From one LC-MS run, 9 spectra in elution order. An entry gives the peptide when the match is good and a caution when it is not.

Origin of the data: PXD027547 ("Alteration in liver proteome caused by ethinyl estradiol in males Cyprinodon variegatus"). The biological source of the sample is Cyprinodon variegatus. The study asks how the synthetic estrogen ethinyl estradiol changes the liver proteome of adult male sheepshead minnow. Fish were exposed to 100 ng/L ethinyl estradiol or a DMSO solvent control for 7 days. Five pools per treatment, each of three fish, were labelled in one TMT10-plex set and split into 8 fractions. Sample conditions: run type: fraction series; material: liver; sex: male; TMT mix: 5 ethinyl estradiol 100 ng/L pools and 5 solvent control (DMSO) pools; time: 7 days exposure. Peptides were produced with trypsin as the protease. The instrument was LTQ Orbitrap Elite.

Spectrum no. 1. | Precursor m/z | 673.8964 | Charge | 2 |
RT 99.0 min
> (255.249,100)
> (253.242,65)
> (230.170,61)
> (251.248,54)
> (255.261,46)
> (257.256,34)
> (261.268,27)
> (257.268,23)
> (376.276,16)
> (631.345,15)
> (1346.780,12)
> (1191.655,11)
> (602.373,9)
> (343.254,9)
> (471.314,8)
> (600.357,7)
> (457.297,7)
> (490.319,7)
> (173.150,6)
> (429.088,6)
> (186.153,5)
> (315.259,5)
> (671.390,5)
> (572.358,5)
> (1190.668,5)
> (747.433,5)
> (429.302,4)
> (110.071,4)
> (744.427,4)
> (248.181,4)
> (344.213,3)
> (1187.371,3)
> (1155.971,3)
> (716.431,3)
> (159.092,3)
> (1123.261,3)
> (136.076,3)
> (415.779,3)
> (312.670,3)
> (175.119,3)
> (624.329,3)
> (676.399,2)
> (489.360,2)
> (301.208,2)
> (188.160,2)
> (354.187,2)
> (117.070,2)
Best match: (tmt)-LQEAWNK(tmt)
Estimated probability: 0.85
Elemental formula: C56[13C]8H101N13[15N]2O16
Mass error: +1.7 ppm
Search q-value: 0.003
Measured neutral mass: 1345.778 Da
Order not fixed by the main ion series: none
Matched peaks: y_1 = 376.276; y_2 = 490.319; y_3 = 676.399; y_4 = 747.433; b_1 = 343.254; b_2 = 471.314; b_3 = 600.357; b_4 = 671.390; a_1 = 315.259; a_3 = 572.358; p = 1346.780; imm. W = 159.092; tag ion = 230.170

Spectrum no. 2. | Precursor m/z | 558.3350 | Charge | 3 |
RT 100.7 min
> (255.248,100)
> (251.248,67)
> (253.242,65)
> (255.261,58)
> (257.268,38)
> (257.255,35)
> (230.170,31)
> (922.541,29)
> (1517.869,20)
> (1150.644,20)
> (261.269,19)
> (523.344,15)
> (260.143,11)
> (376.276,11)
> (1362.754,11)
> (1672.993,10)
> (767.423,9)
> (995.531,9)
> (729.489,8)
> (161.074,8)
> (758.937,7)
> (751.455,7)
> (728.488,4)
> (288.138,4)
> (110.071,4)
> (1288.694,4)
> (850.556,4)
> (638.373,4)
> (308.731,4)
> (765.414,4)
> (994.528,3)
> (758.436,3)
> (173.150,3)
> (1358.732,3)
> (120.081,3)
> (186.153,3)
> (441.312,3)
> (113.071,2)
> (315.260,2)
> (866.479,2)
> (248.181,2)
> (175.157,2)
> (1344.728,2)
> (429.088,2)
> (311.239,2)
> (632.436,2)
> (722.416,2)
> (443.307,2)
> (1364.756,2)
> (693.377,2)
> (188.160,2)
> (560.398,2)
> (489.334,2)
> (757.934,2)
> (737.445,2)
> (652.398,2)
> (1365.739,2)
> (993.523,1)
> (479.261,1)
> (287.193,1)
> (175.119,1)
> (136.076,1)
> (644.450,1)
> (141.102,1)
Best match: unassigned
Measured neutral mass: 1671.983 Da

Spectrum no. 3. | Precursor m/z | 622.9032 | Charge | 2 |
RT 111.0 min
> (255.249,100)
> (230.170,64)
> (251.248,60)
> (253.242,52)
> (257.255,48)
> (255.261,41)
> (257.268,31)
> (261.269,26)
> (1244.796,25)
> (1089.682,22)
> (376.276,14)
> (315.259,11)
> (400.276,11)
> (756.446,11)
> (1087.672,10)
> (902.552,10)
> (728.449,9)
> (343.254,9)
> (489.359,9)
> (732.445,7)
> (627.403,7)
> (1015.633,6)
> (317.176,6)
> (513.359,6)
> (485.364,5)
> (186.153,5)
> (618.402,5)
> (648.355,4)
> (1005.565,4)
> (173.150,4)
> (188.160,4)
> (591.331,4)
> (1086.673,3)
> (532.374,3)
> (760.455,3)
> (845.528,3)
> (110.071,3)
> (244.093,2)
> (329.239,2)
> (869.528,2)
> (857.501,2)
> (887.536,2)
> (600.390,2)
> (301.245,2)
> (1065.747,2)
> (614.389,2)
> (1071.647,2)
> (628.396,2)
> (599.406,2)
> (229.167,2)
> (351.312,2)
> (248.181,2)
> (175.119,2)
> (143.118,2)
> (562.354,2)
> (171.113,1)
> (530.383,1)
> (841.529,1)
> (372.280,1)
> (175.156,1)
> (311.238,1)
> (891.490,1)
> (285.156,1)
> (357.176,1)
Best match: (tmt)-LGLNELK(tmt)
Estimated probability: 0.90
Elemental formula: C51[13C]8H103N11[15N]2O15
Mass error: +1.0 ppm
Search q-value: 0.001
Measured neutral mass: 1243.792 Da
Order not fixed by the main ion series: none
Matched peaks: y_1 = 376.276; y_2 = 489.359; y_3 = 618.402; y_4 = 732.445; y_5 = 845.528; y_6 = 902.552; b_1 = 343.254; b_2 = 400.276; b_3 = 513.359; b_4 = 627.403; b_5 = 756.446; b_6 = 869.528; y_3-H2O = 600.390; a_1 = 315.259; a_2 = 372.280; a_3 = 485.364; a_4 = 599.406; a_5 = 728.449; a_6 = 841.529; p-NH3^2 = 614.389; p = 1244.796; tag ion = 230.170

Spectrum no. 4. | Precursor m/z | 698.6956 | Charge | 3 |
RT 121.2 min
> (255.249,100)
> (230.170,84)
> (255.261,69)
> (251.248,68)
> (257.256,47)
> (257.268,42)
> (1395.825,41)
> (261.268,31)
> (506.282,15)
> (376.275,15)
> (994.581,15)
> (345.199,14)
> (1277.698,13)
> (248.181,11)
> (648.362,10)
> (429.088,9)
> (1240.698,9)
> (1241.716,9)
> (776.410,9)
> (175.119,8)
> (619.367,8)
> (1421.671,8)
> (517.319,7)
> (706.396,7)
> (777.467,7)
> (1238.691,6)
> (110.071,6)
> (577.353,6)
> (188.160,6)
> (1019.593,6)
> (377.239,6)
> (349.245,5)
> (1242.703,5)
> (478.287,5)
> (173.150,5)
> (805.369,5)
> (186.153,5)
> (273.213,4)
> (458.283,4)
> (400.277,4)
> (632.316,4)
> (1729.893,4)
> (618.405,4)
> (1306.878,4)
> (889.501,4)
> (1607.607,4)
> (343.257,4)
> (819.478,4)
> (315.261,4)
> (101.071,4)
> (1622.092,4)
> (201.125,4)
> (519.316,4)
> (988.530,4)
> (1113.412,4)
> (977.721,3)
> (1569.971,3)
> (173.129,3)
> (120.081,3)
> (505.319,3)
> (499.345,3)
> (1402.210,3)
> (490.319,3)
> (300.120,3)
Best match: (tmt)-ISSMQILTDGTSPGGGTSR
Estimated probability: 0.30
Measured neutral mass: 2093.065 Da
Matched peaks: y_1 = 175.119; b_1 = 343.257; b_3 = 517.319; b_4 = 648.362; b_5 = 776.410; b_6 = 889.501; a_1 = 315.261; imm. Q = 101.071; tag ion = 230.170

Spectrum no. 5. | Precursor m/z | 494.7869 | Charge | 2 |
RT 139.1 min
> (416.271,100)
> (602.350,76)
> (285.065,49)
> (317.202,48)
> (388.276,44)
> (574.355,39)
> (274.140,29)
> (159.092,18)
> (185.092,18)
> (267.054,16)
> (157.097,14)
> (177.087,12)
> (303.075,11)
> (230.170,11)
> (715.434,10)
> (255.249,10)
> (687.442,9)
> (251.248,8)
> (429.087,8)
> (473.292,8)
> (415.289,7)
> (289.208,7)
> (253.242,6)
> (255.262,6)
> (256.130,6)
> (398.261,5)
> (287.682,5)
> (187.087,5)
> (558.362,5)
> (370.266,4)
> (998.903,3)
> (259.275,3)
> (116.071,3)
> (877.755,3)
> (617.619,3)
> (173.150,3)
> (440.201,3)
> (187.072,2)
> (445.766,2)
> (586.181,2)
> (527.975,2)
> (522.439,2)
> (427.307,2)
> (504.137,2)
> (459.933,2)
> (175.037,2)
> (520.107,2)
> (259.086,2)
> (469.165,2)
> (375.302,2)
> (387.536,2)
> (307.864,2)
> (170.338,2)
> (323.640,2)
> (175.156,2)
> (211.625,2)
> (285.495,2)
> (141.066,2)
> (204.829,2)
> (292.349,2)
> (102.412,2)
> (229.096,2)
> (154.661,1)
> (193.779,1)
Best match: (tmt)-SVWIPSA
Estimated probability: 0.50
Measured neutral mass: 987.559 Da
Matched peaks: y_2 = 177.087; y_3 = 274.140; b_1 = 317.202; b_2 = 416.271; b_3 = 602.350; b_4 = 715.434; y_3-H2O = 256.130; b_2-H2O = 398.261; a_1 = 289.208; a_2 = 388.276; a_3 = 574.355; a_4 = 687.442; internal-PS-CO = 157.097; internal-PS = 185.092; imm. W = 159.092; tag ion = 230.170

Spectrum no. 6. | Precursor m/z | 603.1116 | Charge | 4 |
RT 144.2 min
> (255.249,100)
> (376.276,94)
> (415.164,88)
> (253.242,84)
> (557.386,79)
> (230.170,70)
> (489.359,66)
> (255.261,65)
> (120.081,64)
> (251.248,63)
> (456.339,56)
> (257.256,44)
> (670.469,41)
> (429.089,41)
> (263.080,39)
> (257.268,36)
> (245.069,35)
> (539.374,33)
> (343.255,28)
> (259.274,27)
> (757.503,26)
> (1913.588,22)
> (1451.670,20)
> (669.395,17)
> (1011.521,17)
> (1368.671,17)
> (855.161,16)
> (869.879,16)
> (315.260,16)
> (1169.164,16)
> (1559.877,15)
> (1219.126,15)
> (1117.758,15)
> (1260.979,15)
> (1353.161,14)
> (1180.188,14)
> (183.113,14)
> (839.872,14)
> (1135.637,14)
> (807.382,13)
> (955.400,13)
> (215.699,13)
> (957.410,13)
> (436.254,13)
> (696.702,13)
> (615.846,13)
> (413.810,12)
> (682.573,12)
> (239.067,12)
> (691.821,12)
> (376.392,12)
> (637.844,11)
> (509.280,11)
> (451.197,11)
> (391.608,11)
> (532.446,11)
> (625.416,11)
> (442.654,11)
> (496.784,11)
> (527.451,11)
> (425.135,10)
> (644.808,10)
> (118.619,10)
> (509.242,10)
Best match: (tmt)-ILTLSTVDK(tmt)DDNFLK(tmt)
Estimated probability: 0.98
Elemental formula: C101[13C]12H188N21[15N]3O32
Mass error: +1.6 ppm
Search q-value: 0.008
Measured neutral mass: 2408.417 Da
Order not fixed by the main ion series: T6-D8, K9-F13
Matched peaks: y_1 = 376.276; y_2 = 489.359; y_7^2 = 669.395; b_1 = 343.255; b_2 = 456.339; b_3 = 557.386; b_4 = 670.469; b_5 = 757.503; b_3-H2O = 539.374; a_1 = 315.260; imm. F = 120.081; tag ion = 230.170

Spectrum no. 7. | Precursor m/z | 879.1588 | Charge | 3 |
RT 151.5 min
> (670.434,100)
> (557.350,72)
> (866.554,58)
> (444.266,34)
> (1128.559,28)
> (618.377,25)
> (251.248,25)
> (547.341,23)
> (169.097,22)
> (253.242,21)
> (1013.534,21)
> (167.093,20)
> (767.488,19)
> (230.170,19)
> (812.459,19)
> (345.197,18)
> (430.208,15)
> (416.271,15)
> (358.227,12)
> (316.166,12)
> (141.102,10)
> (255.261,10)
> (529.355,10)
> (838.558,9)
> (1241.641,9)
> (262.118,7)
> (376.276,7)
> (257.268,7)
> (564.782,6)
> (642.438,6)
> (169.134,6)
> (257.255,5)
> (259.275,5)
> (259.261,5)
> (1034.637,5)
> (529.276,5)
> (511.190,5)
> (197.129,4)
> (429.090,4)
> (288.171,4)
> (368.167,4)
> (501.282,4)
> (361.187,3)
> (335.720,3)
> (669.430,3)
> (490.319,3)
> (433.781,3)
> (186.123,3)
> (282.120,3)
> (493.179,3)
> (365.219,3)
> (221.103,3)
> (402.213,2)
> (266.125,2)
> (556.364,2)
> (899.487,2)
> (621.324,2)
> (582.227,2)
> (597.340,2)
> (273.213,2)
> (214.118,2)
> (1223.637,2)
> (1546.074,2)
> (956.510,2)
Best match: unassigned
Measured neutral mass: 2634.455 Da

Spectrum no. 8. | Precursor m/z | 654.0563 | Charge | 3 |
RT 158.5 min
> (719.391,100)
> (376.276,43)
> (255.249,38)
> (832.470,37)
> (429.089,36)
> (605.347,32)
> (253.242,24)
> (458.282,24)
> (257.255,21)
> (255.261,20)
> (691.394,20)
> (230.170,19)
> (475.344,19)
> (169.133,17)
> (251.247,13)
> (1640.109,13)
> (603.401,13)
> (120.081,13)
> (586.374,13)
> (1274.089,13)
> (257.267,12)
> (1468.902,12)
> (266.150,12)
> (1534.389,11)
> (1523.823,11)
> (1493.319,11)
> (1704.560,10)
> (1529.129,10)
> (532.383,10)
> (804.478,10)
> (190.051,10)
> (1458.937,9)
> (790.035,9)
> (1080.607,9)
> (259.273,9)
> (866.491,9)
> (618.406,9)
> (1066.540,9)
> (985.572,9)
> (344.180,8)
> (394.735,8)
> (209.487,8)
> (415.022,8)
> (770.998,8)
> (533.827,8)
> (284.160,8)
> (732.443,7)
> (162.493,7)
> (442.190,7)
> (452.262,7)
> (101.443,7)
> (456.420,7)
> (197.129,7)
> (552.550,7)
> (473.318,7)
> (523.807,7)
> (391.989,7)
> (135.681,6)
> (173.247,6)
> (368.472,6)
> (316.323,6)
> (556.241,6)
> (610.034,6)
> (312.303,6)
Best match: (tmt)-VEFNIPVSLEQVK(tmt)
Estimated probability: 0.99
Elemental formula: C85[13C]8H152N18[15N]2O25
Mass error: +1.2 ppm
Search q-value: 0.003
Measured neutral mass: 1959.147 Da
Order not fixed by the main ion series: V1-E2, P6-L9
Matched peaks: y_1 = 376.276; y_2 = 475.344; y_3 = 603.401; y_4 = 732.443; b_2 = 458.282; b_3 = 605.347; b_4 = 719.391; b_5 = 832.470; y_3-NH3 = 586.374; a_4 = 691.394; a_5 = 804.478; internal-PVS-H2O = 266.150; internal-PVS = 284.160; imm. F = 120.081; tag ion = 230.170

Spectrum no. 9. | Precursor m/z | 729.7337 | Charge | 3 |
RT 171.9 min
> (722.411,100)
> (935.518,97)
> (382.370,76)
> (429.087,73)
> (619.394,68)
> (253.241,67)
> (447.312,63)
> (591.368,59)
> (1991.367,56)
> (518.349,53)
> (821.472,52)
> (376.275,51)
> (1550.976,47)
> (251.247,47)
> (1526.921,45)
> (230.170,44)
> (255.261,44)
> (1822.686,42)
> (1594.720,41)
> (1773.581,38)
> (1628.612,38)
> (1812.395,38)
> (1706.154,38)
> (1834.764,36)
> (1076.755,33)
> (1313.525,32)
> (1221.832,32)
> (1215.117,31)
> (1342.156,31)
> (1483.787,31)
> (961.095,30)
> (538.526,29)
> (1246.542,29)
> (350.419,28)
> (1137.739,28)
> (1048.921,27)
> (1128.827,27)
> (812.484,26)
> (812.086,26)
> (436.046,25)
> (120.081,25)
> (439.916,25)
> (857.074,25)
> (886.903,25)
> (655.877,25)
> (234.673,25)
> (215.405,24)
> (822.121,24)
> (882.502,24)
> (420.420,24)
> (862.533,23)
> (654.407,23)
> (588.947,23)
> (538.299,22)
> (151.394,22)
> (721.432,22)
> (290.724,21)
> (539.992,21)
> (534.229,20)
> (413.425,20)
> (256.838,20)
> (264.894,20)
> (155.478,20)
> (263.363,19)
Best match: (tmt)-LTFMVGGVEEEFTAAK(tmt)
Estimated probability: 0.95
Elemental formula: C94[13C]8H161N19[15N]2O29S
Mass error: +4.3 ppm
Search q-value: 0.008
Measured neutral mass: 2186.179 Da
Order not fixed by the main ion series: L1-F3, V8-F12
Matched peaks: y_1 = 376.275; y_2 = 447.312; y_3 = 518.349; y_4 = 619.394; b_3 = 591.368; b_4 = 722.411; b_5 = 821.472; b_7 = 935.518; imm. F = 120.081; tag ion = 230.170